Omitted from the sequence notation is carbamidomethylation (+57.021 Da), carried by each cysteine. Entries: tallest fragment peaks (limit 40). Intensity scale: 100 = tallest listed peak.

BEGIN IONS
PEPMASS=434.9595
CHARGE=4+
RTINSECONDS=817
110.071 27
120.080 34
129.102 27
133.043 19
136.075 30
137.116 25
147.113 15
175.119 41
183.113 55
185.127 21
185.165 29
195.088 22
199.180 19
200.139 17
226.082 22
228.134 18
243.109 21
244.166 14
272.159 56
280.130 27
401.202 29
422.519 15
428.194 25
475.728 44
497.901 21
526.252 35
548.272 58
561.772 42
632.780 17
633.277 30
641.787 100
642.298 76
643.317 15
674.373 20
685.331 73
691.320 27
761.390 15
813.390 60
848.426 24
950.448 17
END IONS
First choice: LNQVCATHQHFESR(+10.01) (0.99)
Chemical formula: C66[13C]6H111N21[15N]4O23S
Mass error: +0.1 ppm
Matched intensity: 60%
Bond coverage: 12 of 13
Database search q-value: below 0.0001
Protein match: Unconventional myosin-Ib (MYO1B, O43795)
Protein's organism: Homo sapiens
Observed mass: 1735.809 Da
Stretches of unproven order: L1-N2
Peak assignments:
y1: 185.127
y2: 272.159
y3: 401.202
y4: 548.272
y5: 685.331
y6: 813.390
y7: 950.448
y7²⁺: 475.728
y8²⁺: 526.252
y9²⁺: 561.772
y10²⁺: 641.787
y10³⁺: 428.194
y11²⁺: 691.320
b2: 228.134
y10-H2O²⁺: 632.780
y10-NH3²⁺: 633.277
a2: 200.139
NQ internal: 243.109
immonium H: 110.071
immonium F: 120.080
immonium C(cam): 133.043

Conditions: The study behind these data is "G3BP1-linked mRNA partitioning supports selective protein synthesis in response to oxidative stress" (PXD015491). The sample was obtained from Homo sapiens. The study asks how the stress granule nucleator G3BP1 partitions mRNAs and proteins under arsenite-induced oxidative stress in prostate cancer PC-3 cells. For proteomics, APEX proximity labelling compared heavy SILAC cells expressing APEX-G3BP1 with light SILAC cells expressing empty APEX vector, with or without arsenite. Biotinylated proteins were pulled down with streptavidin and the light and heavy samples were mixed per run. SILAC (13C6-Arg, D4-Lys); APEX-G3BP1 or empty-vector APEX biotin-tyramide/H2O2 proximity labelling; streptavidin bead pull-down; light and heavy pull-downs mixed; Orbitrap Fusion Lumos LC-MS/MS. Sample details: strain: PC-3; material: cells; extract: streptavidin pull-down of APEX-biotinylated proteins; silac mix: light empty-vector APEX control and heavy APEX-G3BP1. Protease used: trypsin. Precursors were fragmented using HCD; instrument: Orbitrap Fusion Lumos.